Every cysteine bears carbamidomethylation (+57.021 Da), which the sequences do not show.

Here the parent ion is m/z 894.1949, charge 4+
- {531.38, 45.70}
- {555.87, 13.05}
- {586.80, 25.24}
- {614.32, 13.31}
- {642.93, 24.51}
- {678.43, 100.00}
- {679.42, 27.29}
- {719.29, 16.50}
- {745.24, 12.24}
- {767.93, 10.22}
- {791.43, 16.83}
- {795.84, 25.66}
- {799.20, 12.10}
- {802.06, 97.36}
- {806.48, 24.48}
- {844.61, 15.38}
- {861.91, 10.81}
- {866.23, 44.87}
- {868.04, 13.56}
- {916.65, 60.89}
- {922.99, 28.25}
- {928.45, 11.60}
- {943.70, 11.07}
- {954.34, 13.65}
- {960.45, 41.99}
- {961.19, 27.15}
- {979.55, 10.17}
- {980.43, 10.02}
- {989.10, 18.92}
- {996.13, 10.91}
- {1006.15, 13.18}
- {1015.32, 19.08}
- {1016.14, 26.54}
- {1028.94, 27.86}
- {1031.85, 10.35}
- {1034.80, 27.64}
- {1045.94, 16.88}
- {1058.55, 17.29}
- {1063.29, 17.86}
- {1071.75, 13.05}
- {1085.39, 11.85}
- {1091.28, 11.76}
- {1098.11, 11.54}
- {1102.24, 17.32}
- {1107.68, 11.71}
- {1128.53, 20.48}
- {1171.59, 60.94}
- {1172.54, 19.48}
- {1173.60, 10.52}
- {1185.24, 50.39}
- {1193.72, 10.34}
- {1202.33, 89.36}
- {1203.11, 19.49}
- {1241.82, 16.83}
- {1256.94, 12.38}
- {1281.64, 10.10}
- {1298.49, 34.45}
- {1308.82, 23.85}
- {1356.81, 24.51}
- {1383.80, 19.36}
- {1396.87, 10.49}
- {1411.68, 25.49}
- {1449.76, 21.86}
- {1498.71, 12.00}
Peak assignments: 531.38 y5 | 678.43 y6 +F | 791.43 y7 +L | 979.55 y9 +ST | 1449.76 y13 | 989.10 y18(2+) | 1045.94 y19(2+) +I | 1202.33 y22(2+) +PES | 802.06 y22(3+) | 1058.55 b9 | 1171.59 b10 +I | 1185.24 b21(2+) | 1298.49 b23(2+) +PE | 866.23 b23(3+) | 1063.29 b19(2+) or b29(3+) | 679.42 y6 isotope | 1172.54 b10 isotope
Possible identities:
1. LKCQPVDCGIPESIENGKVEDPESTLFGSVIR (90%)
Modified residues: only the fixed ones
Theoretical neutral mass: 3572.7491 Da
Explained intensity: 45%
Bonds covered: 10 of 31
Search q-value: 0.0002
From protein: Complement C1s subcomponent (C1S, P09871)

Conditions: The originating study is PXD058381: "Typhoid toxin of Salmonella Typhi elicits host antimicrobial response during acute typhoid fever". Derived from Homo sapiens. Experimental condition: material: blood plasma, immunodepleted of 14 abundant proteins. Proteolysis: trypsin. Spectra were acquired by CID fragmentation; the instrument was LTQ Orbitrap Elite. Fragment tolerance: 0.5 m/z.